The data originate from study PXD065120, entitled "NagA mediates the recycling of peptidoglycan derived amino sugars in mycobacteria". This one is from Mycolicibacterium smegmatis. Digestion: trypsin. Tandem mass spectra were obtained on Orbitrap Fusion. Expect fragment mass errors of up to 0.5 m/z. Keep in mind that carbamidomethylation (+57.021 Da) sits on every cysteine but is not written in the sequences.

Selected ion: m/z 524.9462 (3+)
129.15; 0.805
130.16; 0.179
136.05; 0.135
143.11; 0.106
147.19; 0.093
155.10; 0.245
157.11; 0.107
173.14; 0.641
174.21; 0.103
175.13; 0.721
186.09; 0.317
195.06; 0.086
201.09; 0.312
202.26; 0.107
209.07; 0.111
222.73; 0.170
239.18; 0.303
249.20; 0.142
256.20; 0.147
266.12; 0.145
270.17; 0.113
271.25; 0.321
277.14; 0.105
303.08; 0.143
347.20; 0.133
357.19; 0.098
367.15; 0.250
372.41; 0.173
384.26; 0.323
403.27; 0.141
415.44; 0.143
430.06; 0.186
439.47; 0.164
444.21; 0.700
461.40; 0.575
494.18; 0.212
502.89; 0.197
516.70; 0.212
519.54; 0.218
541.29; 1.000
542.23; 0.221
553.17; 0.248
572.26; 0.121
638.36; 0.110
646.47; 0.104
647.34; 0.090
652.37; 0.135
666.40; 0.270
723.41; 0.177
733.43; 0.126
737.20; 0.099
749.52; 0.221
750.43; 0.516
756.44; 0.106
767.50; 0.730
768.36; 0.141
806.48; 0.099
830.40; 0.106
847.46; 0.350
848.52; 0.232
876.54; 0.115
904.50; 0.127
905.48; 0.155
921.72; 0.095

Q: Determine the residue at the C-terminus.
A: Arginine, written R.

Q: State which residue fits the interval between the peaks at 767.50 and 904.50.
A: Taking the difference yields 137.00, in agreement with histidine (H), residue mass 137.06.

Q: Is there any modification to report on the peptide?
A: No.

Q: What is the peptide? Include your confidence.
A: VRPEAITHQPPGDR (confidence 99%)

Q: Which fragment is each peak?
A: y1-H2O = 157.11, y1 = 175.13, y4++ = 222.73, b2-NH3 = 239.18, b2 = 256.20, y5++ = 271.25, b5++ = 277.14, y3 = 347.20, b7++ = 384.26, y4 = 444.21, b9++ = 516.70, y5 = 541.29, y5 isotope = 542.23, b6 = 666.40, b7 = 767.50, b7 isotope = 768.36, y7 = 806.48, b8 = 904.50

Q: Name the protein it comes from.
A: Allophanate hydrolase subunit 1 (MSMEI_0425, I7G1U4), residues 71 to 84.

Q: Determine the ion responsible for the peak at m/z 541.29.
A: What appears at m/z 541.29 is y5, namely the last 5 residues (PPGDR), charge 1+.

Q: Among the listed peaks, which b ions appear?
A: b2, b5, b6, b7, b8 and b9.